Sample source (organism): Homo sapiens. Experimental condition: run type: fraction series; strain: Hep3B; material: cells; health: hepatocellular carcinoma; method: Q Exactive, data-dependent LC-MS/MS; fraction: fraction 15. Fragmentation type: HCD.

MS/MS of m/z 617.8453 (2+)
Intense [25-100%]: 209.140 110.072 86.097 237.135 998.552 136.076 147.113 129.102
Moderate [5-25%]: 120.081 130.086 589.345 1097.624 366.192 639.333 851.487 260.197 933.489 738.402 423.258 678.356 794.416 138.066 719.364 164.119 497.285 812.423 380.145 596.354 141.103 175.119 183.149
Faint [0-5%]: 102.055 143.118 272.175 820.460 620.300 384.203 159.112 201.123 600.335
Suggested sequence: HVFLVSEYLK
ID confidence: 99%
Monoisotopic mass: 1233.6758 Da; Precursor error: +0.2 ppm; Explained intensity: 85%; Bonds covered: 8 of 9; Source protein: Ribonuclease H2 subunit B (RNASEH2B, Q5TBB1); Protein's organism: Homo sapiens; Precursor neutral mass: 1233.676 Da; Residues whose order the peaks leave open: S6-E7
Fragment annotation:
147.11  y1 +K
260.20  y2 +L
423.26  y3 +Y
639.33  y5 +SE
738.40  y6 +V
851.49  y7 +L
998.55  y8 +F
1097.62  y9 +V
237.14  b2 +HV
384.20  b3 +F
497.29  b4 +L
596.35  b5 +V
812.42  b7 +SE
129.10  y1-H2O
130.09  y1-NH3
366.19  b3-H2O
794.42  b7-H2O
209.14  a2
380.15  internal SEY
86.10  immonium L/I
102.06  immonium E
110.07  immonium H
120.08  immonium F
136.08  immonium Y